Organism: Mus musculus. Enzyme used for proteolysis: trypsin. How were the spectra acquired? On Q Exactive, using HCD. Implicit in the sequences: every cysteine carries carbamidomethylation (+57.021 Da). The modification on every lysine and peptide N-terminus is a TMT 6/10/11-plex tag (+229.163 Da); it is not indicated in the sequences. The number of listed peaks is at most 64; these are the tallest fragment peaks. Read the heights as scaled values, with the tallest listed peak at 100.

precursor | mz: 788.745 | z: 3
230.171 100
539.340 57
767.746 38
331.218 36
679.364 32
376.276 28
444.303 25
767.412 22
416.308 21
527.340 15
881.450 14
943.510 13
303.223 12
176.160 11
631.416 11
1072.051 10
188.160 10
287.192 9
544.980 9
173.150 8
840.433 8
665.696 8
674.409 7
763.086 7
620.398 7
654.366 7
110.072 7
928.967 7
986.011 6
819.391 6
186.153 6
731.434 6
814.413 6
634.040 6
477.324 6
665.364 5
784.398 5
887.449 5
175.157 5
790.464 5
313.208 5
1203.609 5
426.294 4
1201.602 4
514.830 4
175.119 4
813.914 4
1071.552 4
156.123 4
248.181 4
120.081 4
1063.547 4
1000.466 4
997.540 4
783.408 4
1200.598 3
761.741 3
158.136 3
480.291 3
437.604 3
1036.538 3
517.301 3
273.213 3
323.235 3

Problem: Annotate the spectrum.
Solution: immonium F = 120.081 | intact tag = 230.171 | a1 = 303.223 | b1 = 331.218 | y1 = 376.276 | a2 = 416.308 | b2-H2O = 426.294 | b2 = 444.303 | b3-CH4SO = 527.340 | y2 = 539.340 | y3 = 654.366 | b4-CH4SO = 674.409 | y7++ = 679.364 | b5-CH4SO = 731.434 | parent-CH4SO+++ = 767.412 | parent-CH4SO+++ iso1 = 767.746 | y4 = 783.408 | y10++ = 813.914 | y10++ iso1 = 814.413 | y5 = 840.433 | y11++ = 887.449 | b7-CH4SO = 943.510 | y6 = 1000.466

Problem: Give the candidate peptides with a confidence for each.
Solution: TIM[+15.9949]FGPDKCGEDYK [firm, 99%]

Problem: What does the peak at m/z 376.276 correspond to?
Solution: Ion: y1. m/z: 376.276. Corresponds to the last residue (K), charge 1+.

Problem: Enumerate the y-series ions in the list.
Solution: y1, y2, y3, y4, y5, y6, y7, y10 and y11.

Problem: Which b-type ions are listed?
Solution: b1 and b2.

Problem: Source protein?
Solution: Calnexin (Canx, P35564), residues 187 to 200 (shared; other genes: 1).